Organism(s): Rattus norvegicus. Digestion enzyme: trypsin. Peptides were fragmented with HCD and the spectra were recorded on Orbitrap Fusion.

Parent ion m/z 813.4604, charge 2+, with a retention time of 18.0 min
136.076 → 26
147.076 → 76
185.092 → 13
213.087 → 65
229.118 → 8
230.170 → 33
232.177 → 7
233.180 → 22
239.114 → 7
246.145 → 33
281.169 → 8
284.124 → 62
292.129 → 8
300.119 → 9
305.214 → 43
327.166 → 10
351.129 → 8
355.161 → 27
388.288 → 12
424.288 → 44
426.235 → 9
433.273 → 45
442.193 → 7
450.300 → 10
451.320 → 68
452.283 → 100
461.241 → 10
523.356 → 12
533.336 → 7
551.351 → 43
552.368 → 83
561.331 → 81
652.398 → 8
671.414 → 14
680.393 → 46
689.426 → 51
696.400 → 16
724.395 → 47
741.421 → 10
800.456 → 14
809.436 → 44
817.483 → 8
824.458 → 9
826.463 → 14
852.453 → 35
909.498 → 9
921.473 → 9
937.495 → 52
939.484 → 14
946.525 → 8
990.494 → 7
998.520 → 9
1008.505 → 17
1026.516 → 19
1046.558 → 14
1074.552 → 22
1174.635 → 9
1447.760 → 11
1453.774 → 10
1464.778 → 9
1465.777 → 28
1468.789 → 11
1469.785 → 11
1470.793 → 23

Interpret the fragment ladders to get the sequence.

Neutral precursor mass: 1624.906 Da, from m/z 813.4604 at charge 2+.

y ladder as read from the C-terminus, with water plus a proton (19.018) as the base:
y1 451.320: +432.302 = K(+304.21)
y2 552.368: +101.048 = T
y3 689.426: +137.058 = H
y4 817.483: +128.057 = Q
y5 946.525: +129.042 = E
y7 1174.635: +228.110 = a mass that would fit D + L/I, or E + V, or M + P
From the last y ion up to MH+: 451.28 = F with the terminal +304.21

The b ladder begins at 1.007 (a proton) and is read from the N-terminus:
b1 452.283: +451.276 = F with the terminal +304.21
b2 551.351: +99.068 = V
b3 680.393: +129.042 = E
b4 809.436: +129.043 = E
b5 937.495: +128.059 = Q
b6 1074.552: +137.057 = H
From: last b ion; to: whole peptide (MH+ - H2O); difference: 533.35 = a mass that would fit K(+304.21) + T

The matched peptide is (+304.21)-FVEEQHTK(+304.21), calculated mass 1624.907 Da.

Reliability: confident
Identified fragments:
305.214 tag ion
424.288 a1
451.320 y1
452.283 b1
523.356 a2
533.336 b2-H2O
551.351 b2
552.368 y2
652.398 a3
671.414 y3-H2O
680.393 b3
689.426 y3
800.456 y4-NH3
809.436 b4
817.483 y4
909.498 a5
937.495 b5
946.525 y5
1046.558 a6
1074.552 b6
1174.635 y7
Further peaks fit a co-eluting peptide: (+304.21)-QQYQSSPDAAVQ (2+, m/z 813.41): y1 147.076, y2 246.145, b2 561.331, b3 724.395, b4 852.453, b5 939.484, b6 1026.516